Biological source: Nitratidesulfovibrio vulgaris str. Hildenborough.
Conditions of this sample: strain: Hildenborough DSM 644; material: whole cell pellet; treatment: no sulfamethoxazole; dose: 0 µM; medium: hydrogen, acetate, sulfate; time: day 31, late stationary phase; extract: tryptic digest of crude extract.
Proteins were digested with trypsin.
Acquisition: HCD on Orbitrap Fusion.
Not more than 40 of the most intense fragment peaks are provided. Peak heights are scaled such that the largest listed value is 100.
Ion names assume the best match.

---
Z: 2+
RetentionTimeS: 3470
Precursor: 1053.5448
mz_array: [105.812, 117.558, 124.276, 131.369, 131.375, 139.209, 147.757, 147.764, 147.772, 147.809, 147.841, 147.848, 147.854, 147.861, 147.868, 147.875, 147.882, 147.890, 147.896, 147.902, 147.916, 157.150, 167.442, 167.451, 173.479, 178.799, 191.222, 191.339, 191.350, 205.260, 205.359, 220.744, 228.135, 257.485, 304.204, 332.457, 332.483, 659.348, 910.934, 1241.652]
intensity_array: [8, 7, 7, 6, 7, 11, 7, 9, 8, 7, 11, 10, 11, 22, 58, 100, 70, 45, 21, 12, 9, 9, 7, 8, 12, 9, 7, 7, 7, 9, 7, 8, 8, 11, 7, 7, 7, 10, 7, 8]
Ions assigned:
  659.348 y6
  1241.652 y12
  228.135 b2 +LN
ID: LNPAPVDASPVTGLDGQAVER (0.60)